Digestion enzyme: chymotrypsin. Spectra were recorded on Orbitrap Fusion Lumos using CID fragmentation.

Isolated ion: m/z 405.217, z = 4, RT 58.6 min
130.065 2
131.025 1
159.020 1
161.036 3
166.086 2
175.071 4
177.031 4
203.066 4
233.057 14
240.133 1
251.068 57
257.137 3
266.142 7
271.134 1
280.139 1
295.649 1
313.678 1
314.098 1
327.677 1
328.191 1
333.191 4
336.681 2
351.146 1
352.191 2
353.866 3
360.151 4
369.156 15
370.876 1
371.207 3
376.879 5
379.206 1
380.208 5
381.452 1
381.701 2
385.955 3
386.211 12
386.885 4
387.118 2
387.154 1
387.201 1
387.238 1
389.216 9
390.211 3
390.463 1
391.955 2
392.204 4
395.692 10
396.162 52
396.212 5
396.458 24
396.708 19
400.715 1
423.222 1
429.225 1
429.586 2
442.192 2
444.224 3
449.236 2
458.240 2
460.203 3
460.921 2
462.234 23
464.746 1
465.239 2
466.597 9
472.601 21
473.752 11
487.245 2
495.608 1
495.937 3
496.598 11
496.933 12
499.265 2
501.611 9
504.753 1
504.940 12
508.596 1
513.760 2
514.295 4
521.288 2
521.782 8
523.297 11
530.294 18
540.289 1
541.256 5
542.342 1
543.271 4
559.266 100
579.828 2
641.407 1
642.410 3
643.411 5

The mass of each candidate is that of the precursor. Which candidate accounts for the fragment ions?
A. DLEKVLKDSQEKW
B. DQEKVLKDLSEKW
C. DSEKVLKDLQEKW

Option C: DSEKVLKDLQEKW. In terms of matched b and y ions, the counts are 6 for A, 5 for B and 20 for C.

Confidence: secure, 99%
Labelled peaks: {"a(2)": 175.071, "b(2)": 203.066, "b(5)-H2O²⁺": 271.134, "b(5)²⁺": 280.139, "y(4)²⁺": 295.649, "b(3)-H2O": 314.098, "b(6)-H2O²⁺": 327.677, "y(2)": 333.191, "b(6)²⁺": 336.681, "y(5)²⁺": 352.191, "y(8)³⁺": 353.866, "b(10)³⁺": 386.211, "y(9)³⁺": 386.885, "p-H2O⁴⁺": 400.715, "b(11)³⁺": 429.225, "y(10)³⁺": 429.586, "b(4)-H2O": 442.192, "y(3)-H2O": 444.224, "b(8)-H2O²⁺": 449.236, "b(8)²⁺": 458.240, "b(4)": 460.203, "y(3)": 462.234, "y(7)-H2O²⁺": 464.746, "y(7)-NH3²⁺": 465.239, "y(11)³⁺": 472.601, "y(7)²⁺": 473.752, "y(12)³⁺": 501.611, "y(8)-H2O²⁺": 521.288, "y(8)-NH3²⁺": 521.782, "y(8)²⁺": 530.294, "b(5)-H2O": 541.256, "b(5)": 559.266, "y(9)²⁺": 579.828}